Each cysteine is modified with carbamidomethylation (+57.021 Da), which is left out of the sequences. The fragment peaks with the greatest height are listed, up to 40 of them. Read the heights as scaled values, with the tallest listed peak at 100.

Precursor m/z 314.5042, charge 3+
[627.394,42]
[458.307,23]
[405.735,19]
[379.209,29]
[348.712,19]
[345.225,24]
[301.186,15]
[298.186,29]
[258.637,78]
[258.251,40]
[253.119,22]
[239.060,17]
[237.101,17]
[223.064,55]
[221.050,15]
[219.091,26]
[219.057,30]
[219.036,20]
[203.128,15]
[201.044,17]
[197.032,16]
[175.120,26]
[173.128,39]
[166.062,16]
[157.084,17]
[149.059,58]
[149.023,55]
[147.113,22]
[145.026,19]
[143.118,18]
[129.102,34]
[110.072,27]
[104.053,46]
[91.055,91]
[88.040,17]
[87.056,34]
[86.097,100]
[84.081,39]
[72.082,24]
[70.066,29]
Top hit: MNTHIVAR - 99%
Modified residues: none | Monoisotopic mass: 940.4913 Da | Mass error: -0.5 ppm | Matched intensity: 29% | Bonds covered: 6 of 7 | Order not fixed by the main ion series: V6-A7
Ions assigned: y1 (175.120), y3 (345.225), y4 (458.307), y5++ (298.186), y6++ (348.712), y7++ (405.735), V immonium (72.082), L/I immonium (86.097), N immonium (87.056), M immonium (104.053), H immonium (110.072)

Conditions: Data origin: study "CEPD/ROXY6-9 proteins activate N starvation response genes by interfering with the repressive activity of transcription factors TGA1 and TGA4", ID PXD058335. Organism of origin: Arabidopsis thaliana. Conditions of this sample: strain: Col-0; material: root; treatment: biotin 150 µM, 1 h; extract: streptavidin pull-down of biotinylated proteins. enzyme=trypsin. Note that the instrument was Q Exactive HF. Multiply charged fragments may be listed at their singly charged m/z, since the data were charge-deconvoluted.